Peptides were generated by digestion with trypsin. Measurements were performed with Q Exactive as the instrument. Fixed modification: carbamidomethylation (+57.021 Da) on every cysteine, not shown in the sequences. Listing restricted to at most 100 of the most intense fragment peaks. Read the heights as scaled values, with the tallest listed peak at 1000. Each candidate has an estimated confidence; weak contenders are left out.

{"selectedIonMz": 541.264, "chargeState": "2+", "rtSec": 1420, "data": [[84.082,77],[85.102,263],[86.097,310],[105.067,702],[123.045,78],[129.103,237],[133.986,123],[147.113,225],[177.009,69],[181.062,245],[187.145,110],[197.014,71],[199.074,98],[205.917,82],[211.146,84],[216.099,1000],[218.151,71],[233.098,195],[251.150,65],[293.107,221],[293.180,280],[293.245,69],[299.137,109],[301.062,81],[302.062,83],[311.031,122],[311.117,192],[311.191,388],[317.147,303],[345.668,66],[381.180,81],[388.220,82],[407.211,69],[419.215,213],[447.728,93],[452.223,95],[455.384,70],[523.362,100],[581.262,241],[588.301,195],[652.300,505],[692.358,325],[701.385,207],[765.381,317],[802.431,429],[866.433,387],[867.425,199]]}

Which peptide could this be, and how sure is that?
{"SQTLAEASM(+15.99)K": "99%"}

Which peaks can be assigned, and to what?
147.113 = y1 | 381.180 = y3 | 452.223 = y4 | 581.262 = y5 | 652.300 = y6 | 765.381 = y7 | 866.433 = y8 | 216.099 = b2 | 317.147 = b3 | 129.103 = y1-H2O | 388.220 = y4-CH4SO | 588.301 = y6-CH4SO | 701.385 = y7-CH4SO | 802.431 = y8-CH4SO | 199.074 = b2-NH3 | 299.137 = b3-H2O | 84.082 = imm. K-NH3 | 86.097 = imm. L/I

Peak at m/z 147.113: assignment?
The signal at m/z 147.113 corresponds to y1, namely the last residue (K), charge 1+.

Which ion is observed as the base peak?
m/z 216.099 is b2: the first 2 residues (SQ), charge 1+.